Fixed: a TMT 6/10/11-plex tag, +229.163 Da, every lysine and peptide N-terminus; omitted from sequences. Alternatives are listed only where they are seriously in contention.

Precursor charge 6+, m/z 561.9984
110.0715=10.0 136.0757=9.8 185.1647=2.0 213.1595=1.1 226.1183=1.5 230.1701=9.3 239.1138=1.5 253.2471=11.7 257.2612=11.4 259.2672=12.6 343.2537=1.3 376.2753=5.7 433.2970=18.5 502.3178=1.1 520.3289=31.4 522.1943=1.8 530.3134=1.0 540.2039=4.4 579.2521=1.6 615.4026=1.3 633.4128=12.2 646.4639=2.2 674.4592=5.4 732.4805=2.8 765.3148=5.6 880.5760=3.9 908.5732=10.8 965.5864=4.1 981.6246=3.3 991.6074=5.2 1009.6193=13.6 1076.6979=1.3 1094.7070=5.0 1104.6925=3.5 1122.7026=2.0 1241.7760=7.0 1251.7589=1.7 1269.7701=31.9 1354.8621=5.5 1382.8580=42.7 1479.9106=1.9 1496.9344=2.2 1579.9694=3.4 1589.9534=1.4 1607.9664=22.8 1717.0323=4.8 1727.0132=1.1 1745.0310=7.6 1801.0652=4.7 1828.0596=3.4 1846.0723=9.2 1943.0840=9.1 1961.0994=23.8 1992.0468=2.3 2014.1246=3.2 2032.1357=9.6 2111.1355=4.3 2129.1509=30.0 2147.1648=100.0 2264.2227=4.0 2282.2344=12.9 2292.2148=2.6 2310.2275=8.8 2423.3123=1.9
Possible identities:
- SKPHTIFLPQHTDADYILVVLSGK (99%)
PTMs: only the fixed ones
Molecular formula: C148[13C]12H255N34[15N]3O41
Calculated mass: 3365.9320 Da
Explained intensity: 88%
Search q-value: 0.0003
Ion assignments: 376.2753 is y1, 433.2970 is y2, 520.3289 is y3, 633.4128 is y4, 732.4805 is y5, 674.4592 is b2, 908.5732 is b4, 1009.6193 is b5, 1122.7026 is b6, 1269.7701 is b7, 1382.8580 is b8, 1479.9106 is b9, 1607.9664 is b10, 1745.0310 is b11, 1846.0723 is b12, 1961.0994 is b13, 2032.1357 is b14, 2147.1648 is b15, 2310.2275 is b16, 2423.3123 is b17, 502.3178 is y3-H2O, 615.4026 is y4-H2O, 991.6074 is b5-H2O, 1104.6925 is b6-H2O, 1251.7589 is b7-H2O, 1589.9534 is b10-H2O, 1727.0132 is b11-H2O, 1828.0596 is b12-H2O, 1943.0840 is b13-H2O, 2014.1246 is b14-H2O, 2129.1509 is b15-H2O, 2292.2148 is b16-H2O, 646.4639 is a2, 880.5760 is a4, 981.6246 is a5, 1094.7070 is a6, 1241.7760 is a7, 1354.8621 is a8, 1579.9694 is a10, 1717.0323 is a11, 2282.2344 is a16, 185.1647 is internal LV-CO, 213.1595 is internal LV, 226.1183 is internal PQ, 239.1138 is internal HT, 579.2521 is internal PQHTD, 110.0715 is imm. H, 136.0757 is imm. Y, 230.1701 is tag ion

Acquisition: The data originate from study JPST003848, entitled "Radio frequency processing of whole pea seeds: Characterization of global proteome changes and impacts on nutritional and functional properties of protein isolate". The sample is from Lathyrus oleraceus subsp. oleraceus. The sample: material: seed protein isolate. Proteolysis was carried out with trypsin. Tandem mass spectra were obtained on Q Exactive.